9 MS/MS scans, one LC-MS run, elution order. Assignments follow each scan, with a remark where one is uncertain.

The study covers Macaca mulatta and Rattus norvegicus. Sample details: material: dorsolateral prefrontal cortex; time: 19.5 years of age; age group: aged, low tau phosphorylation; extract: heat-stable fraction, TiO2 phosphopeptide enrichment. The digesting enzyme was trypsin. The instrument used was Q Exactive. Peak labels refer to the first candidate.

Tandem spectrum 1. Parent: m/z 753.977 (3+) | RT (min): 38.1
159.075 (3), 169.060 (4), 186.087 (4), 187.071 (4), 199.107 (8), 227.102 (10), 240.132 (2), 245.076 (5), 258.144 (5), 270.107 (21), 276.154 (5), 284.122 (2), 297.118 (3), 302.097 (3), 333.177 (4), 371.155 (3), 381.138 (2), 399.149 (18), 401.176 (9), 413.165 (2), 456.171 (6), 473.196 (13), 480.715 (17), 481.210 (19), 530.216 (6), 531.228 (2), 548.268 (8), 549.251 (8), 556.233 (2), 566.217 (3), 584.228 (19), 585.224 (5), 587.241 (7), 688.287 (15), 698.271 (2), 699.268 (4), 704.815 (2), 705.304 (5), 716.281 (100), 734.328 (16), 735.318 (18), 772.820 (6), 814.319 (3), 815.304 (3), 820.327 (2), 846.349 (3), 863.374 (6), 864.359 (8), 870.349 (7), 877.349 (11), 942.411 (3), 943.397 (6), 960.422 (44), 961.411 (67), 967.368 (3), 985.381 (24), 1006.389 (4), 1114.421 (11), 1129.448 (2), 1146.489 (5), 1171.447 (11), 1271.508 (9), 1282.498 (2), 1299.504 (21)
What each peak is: y2 +EK (276.154), y5 +GSQ (548.268), y7 +GE (734.328), y8 +E (863.374), y9 +P (960.422), y9++ (480.715), b3 +RED (401.176), b4 +E (530.216), b5 +G (587.241), b6 +E (716.281), b8 +PG (870.349), b9 +D (985.381), b10 +E (1114.421), b11 +G (1171.447), b12 +Q (1299.504), y2-H2O (258.144), y8-NH3 (846.349), y9-H2O (942.411), y9-NH3 (943.397), b6-H2O (698.271), b9-H2O (967.368), a6 (688.287), a12 (1271.508), int EG-CO (159.075), int EG-H2O (169.060), int GQ (186.087), int EG (187.071), int EP-CO (199.107), int EP (227.102), int ED (245.076), int PGD (270.107), int GEP (284.122), int DEG (302.097), int EPGD (399.149), int EGEP (413.165), int PGDEG (456.171), int PGDEGQ (584.228), b6-H2O M+1 (699.268)
Candidate: REDEGEPGDEGQPEGEGSQEK selected as M+1
Confidence: very low, 30%
Could also be: REDEGEPGDEGQPEGEGSQ[Deamidated]EK (very low, 30%); REDEGEPGDEGQ[Deamidated]PEGEGSQEK (very low, 25%)
Source protein: Transcription elongation factor A like 5 (TCEAL5, F6XD25); Observed mass: 2258.909 Da (M+1 peak)

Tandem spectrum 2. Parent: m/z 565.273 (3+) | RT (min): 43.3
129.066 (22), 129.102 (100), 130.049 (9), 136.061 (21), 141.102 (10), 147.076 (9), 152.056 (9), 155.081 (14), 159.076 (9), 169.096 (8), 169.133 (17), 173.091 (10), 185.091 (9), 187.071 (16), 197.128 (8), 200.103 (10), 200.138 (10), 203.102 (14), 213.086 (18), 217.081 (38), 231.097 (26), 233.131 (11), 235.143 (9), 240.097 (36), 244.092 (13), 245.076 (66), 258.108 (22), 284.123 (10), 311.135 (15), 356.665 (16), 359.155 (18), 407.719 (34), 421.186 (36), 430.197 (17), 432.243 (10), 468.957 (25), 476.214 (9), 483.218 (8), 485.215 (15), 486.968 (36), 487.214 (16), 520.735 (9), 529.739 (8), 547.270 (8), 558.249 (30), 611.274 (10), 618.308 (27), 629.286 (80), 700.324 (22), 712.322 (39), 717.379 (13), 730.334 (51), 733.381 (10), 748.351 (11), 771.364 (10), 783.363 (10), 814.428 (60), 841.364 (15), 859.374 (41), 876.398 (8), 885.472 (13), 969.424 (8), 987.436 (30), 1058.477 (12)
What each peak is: nothing assigned
Candidate: not identified
Observed mass: 1692.797 Da

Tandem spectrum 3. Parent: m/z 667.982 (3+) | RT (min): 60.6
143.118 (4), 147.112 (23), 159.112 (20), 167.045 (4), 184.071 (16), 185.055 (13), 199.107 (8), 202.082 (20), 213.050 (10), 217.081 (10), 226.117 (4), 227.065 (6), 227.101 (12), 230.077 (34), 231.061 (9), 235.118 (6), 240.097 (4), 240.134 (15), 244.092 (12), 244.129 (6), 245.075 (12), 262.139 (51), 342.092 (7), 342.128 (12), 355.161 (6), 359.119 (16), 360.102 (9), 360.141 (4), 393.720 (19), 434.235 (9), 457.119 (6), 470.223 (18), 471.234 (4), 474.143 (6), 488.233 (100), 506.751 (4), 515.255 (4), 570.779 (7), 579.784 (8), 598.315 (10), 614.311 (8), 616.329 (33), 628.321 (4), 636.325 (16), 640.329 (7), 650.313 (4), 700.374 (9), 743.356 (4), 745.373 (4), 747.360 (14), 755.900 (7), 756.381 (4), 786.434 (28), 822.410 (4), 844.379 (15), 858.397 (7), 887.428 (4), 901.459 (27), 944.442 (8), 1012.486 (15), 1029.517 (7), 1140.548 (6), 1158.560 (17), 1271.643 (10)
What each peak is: y1 +K (147.112), y2 +D (262.139), y4 +PE (488.233), y5 +K (616.329), y7 +GI (786.434), y7++ (393.720), y8 +D (901.459), y9 +Q (1029.517), y10 +E (1158.560), y10++ (579.784), y11 +I (1271.643), y11++ (636.325), y12++ +K (700.374), y14++ +DQ[Deamidated] (822.410), y16++ +DE (944.442), b2 +ND (230.077), b3 +E (359.119), b4 +D (474.143), y2-H2O (244.129), y4-H2O (470.223), y5-H2O (598.315), y9-NH3 (1012.486), y9-NH3++ (506.751), y10-H2O (1140.548), y10-H2O++ (570.779), y13-NH3++ (756.381), b2-NH3 (213.050), b3-NH3 (342.092), b4-NH3 (457.119), a2 (202.082), int PE-CO (199.107), int DE-CO (217.081), int DE-H2O (227.065), int PE (227.101), int QD (244.092), int DE (245.075), int PED (342.128), int DED (360.102)
Candidate: NDEDQ[Deamidated]KIEQDGIKPEDK
Confidence: fairly high, 85%
Could also be: NDEDQKIEQDGIKPEDK selected as M+1 (very low, 15%)
The 1 Da shift has two readings: isotope or deamidation.
Modified residues: deamidation on Q5; Share of listed intensity explained: 76%; Observed mass: 2000.924 Da

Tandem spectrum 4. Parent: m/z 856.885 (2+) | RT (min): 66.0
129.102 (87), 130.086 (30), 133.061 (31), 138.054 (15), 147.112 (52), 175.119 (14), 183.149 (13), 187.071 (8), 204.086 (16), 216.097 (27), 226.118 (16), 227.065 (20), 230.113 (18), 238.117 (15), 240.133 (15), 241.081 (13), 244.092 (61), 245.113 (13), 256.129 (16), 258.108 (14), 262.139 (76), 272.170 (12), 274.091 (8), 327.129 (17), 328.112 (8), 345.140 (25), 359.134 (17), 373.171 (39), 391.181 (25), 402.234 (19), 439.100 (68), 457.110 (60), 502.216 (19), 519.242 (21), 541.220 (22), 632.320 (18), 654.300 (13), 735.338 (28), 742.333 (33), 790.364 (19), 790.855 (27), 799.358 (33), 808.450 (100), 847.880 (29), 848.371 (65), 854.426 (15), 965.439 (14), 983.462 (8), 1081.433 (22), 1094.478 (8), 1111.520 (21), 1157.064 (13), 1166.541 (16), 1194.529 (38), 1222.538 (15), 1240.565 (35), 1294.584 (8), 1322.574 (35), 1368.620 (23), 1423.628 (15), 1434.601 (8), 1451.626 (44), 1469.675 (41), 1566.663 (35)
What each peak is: y1 +K (147.112), y2 +D (262.139), y3 +E (391.181), y4 +Q (519.242), y5 +L (632.320), y8 +E[Cation:Na]SL (983.462), y9 +Q (1111.520), y10 +E (1240.565), y11 +Q (1368.620), y12 +T (1469.675), y12++ (735.338), y13++ +Q (799.358), b2 +DQ (244.092), b3 +T (345.140), b9 (1081.433), b10 +L (1194.529), b11 +Q (1322.574), b12 +E (1451.626), b13 +D (1566.663), y1-H2O (129.102), y1-NH3 (130.086), y2-NH3 (245.113), y3-H2O (373.171), y4-NH3 (502.216), y8-H2O (965.439), y10-H2O (1222.538), y13-H2O++ (790.364), y13-NH3++ (790.855), b2-NH3 (227.065), b3-H2O (327.129), b3-NH3 (328.112), b12-NH3 (1434.601), a2 (216.097), a11 (1294.584), a12 (1423.628), precursor-H2O++ (847.880), precursor-NH3++ (848.371), int QT (230.113), int QE (258.108)
Candidate: DQTQEQESLLQEDK + a sodium ion in place of a proton (+21.982 Da) (site open)
Confidence: fairly high, 90%
Could also be: none
Observed mass: 1711.755 Da

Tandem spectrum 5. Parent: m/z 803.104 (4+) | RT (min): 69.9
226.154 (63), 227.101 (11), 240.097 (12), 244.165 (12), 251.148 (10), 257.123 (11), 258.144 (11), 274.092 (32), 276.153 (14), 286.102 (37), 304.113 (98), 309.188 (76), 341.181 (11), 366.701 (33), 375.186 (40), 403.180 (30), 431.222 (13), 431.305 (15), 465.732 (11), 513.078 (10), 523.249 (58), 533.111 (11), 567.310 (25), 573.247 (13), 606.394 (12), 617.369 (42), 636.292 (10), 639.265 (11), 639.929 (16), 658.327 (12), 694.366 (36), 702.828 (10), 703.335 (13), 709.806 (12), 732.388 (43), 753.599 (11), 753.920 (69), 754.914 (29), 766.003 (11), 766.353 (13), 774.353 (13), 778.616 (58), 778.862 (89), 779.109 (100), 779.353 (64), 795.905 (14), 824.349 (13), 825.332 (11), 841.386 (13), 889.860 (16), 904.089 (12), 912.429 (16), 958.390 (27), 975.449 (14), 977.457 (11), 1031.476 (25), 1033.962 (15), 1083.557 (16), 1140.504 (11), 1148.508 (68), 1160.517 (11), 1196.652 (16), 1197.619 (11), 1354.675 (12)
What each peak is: y3 +KKR (431.305), y5 +GE (617.369), y5++ (309.188), y6 +N[Deamidated] (732.388), y6++ (366.701), y7++ +E (431.222), b3 +TSD (304.113), b4 +V (403.180), b11 (1083.557), b12 +I (1196.652), b19++ (1033.962), y8-H3PO4++ (465.732), y9-H3PO4++ (523.249), y10-H3PO4 (1160.517), y12-H3PO4++ (709.806), y14-H3PO4++ (825.332), y15-H3PO4++ (889.860), y16-H3PO4++ (958.390), y20-H3PO4++ (1148.508), b3-H2O (286.102), b6-H2O (573.247), a4 (375.186), precursor-H3PO4++++ (778.616), int PK (226.154), int IH (251.148), int EK (258.144), int PKPAVI (606.394), precursor-H3PO4++++ M+1 (778.862), precursor-H3PO4++++ M+2 (779.109), precursor-H3PO4++++ M+3 (779.353)
Candidate: TSDVSTPKPAVIHEC[Carbamidomethyl]AEEDDS[Phospho]EN[Deamidated]GEKKR
Confidence: fairly high, 90%
Could also be: none
Modified residues: carbamidomethylation on C15, phosphorylation on S21 and deamidation on N23; Share of listed intensity explained: 67%; Observed mass: 3208.387 Da

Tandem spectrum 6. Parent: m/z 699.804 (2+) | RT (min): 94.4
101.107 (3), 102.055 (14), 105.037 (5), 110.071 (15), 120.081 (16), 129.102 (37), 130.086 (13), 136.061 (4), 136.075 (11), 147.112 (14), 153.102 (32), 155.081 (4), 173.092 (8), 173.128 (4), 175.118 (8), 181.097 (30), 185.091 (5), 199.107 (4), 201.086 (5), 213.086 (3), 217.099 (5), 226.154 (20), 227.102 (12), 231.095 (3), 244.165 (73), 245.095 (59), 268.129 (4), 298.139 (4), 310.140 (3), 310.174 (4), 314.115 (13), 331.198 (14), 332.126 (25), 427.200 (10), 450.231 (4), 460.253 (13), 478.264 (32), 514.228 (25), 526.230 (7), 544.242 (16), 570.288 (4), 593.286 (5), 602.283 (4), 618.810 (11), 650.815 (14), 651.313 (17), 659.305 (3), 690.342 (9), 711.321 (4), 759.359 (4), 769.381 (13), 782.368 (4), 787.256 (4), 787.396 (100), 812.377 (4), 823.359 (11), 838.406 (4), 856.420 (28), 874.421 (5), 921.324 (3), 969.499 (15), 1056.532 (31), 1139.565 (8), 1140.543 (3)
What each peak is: y1 +K (147.112), y2 +P (244.165), y3 +S (331.198), y4 +F (478.264), y5 +D (593.286), y6 +P (690.342), y7 +P (787.396), b2 +PM[Oxidation] (245.095), b3 +S (332.126), y1-H2O (129.102), y1-NH3 (130.086), y2-H2O (226.154), y4-H2O (460.253), y7-H2O (769.381), y8-H3PO4 (856.420), y9-H3PO4 (969.499), y10-H3PO4 (1056.532), y11-H3PO4++ (602.283), b2-CH4SO (181.097), b3-CH4SO (268.129), b3-H2O (314.115), b4-H2O (427.200), b5-H3PO4 (514.228), b8-H3PO4 (823.359), a2 (217.099), precursor-H3PO4++ (650.815), int SP (185.091), int PD (213.086), int PPD (310.140), int PPDFS (544.242), imm(K) (101.107), imm(F) (120.081), precursor-H3PO4++ M+1 (651.313)
Candidate: PM[Oxidation]SIS[Phospho]PPDFSPK
Confidence: high, 98%
Could also be: none
Modified residues: oxidation on M2 and phosphorylation on S5; Share of listed intensity explained: 77%; Observed mass: 1397.593 Da

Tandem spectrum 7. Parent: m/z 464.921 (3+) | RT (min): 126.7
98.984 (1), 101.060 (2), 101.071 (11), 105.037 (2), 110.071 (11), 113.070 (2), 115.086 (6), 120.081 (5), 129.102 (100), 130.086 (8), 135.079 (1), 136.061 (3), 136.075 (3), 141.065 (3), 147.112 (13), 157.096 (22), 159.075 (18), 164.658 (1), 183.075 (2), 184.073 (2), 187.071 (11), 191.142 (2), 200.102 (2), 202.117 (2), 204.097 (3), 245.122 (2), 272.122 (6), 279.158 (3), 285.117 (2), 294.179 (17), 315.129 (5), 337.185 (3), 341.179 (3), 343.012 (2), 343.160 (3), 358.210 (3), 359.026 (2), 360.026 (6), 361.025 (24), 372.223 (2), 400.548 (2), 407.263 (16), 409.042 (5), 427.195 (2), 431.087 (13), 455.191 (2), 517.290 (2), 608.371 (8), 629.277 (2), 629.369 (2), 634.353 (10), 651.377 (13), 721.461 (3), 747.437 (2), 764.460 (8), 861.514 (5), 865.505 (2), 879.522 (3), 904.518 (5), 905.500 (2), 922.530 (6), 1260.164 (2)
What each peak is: y1 +K (147.112), y2 +F (294.179), y3 +I (407.263), y5 +SR[Deamidated] (651.377), y6 +L (764.460), y7 +T (865.505), y8 +G (922.530), b2 +GV (157.096), b3 +D (272.122), b4 +A (343.160), b7 +QGT (629.277), y1-NH3 (130.086), y5-NH3 (634.353), y6-NH3 (747.437), y8-H2O (904.518), y8-NH3 (905.500), a2 (129.102), int GT-H2O (141.065), int GT (159.075), int DA (187.071), int AQ (200.102), int SR[Deamidated] (245.122), int DAQ (315.129), imm(Q) (101.071), imm(F) (120.081)
Candidate: GVDAQGTLSR[Deamidated]IFK
Confidence: fairly high, 90%
Could also be: none
Modified residues: citrullination on R10; Share of listed intensity explained: 68%; Observed mass: 1391.741 Da

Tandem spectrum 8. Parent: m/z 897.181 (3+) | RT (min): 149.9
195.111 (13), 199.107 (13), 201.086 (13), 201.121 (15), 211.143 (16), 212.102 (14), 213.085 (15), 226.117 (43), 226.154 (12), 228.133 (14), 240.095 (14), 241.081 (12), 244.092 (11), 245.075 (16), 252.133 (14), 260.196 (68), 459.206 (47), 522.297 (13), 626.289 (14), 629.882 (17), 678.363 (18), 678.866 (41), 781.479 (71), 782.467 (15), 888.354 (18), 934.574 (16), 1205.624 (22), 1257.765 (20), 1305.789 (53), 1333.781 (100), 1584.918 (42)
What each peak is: y2 +LK (260.196), y7 (781.479), y12++ (678.363), b3 +GVA (228.133), b10 (934.574), b14 (1333.781), b17-H3PO4 (1584.918), a14 (1305.789), int PP (195.111), int TV (201.121), int PL (211.143), int PK (226.154), y12++ M+1 (678.866)
Candidate: GVAGALRPLVQATVPAT[Phospho]PKPPVLDLK selected as M+1
Confidence: low, 60%
Could also be: none
Observed mass: 2688.521 Da (M+1 peak)

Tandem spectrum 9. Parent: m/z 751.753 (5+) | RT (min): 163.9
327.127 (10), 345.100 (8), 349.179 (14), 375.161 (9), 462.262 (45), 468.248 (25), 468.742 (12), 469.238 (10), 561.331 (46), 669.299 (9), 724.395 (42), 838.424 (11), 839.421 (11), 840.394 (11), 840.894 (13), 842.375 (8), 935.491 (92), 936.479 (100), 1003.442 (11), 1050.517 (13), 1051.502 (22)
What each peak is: y3 +SSR (349.179), y4 +L (462.262), y5 +V (561.331), y6 +Y (724.395), y8 +PN (935.491), y8++ (468.248), y9 +D (1050.517), b8 (842.375), b15++ (840.394), b18++ +PDN (1003.442), b18+++ (669.299), int NPD (327.127), int GGDD (345.100), int PNY (375.161), b15++ M+1 (840.894)
Candidate: HGGYKPSDEHKTDLNPDNLQGGDDLDPNYVLSSR selected as M+1
Confidence: low, 40%
Could also be: HGGYKPSDEHKTDLNPDNLQGGDDLDPN[Deamidated]YVLSSR (very low, 30%); HGGYKPSDEHKTDLN[Deamidated]PDNLQGGDDLDPNYVLSSR (very low, 5%)
Observed mass: 3753.729 Da (M+1 peak)